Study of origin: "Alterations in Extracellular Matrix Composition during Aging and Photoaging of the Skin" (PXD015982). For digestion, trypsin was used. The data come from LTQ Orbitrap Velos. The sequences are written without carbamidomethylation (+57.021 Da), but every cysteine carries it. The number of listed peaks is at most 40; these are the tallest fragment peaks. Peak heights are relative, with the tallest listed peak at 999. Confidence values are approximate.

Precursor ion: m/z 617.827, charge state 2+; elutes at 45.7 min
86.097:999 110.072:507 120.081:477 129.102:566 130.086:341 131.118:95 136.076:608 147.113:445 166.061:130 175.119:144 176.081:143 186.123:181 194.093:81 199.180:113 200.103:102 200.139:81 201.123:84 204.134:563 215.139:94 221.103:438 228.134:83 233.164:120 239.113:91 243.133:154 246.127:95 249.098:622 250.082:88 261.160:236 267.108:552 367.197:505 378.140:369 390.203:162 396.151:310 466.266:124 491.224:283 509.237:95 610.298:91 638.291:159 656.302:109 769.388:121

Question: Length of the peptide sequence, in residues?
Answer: Residue count: 10.

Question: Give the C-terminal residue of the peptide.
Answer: K (lysine).

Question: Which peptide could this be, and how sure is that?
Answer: EHELFLVYGK
Estimated confidence: firm

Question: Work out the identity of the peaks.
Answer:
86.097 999 immonium L/I
110.072 507 immonium H
120.081 477 immonium F
129.102 566 y1-H2O
130.086 341 y1-NH3
131.118 95 unassigned
136.076 608 immonium Y
147.113 445 y1
166.061 130 unassigned
175.119 144 unassigned
176.081 143 unassigned
186.123 181 y2-H2O
194.093 81 unassigned
199.180 113 unassigned
200.103 102 unassigned
200.139 81 unassigned
201.123 84 unassigned
204.134 563 y2
215.139 94 internal EL-CO
221.103 438 unassigned
228.134 83 unassigned
233.164 120 internal LF-CO
239.113 91 a2
243.133 154 internal EL
246.127 95 unassigned
249.098 622 b2-H2O
250.082 88 unassigned
261.160 236 internal LF
267.108 552 b2
367.197 505 y3
378.140 369 b3-H2O
390.203 162 internal ELF
396.151 310 b3
466.266 124 y4
491.224 283 b4-H2O
509.237 95 b4
610.298 91 unassigned
638.291 159 b5-H2O
656.302 109 b5
769.388 121 b6

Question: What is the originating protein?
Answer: Prolow-density lipoprotein receptor-related protein 1 (LRP1, Q07954), residues 523 to 532.

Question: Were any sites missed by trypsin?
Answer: Missed cleavages: none.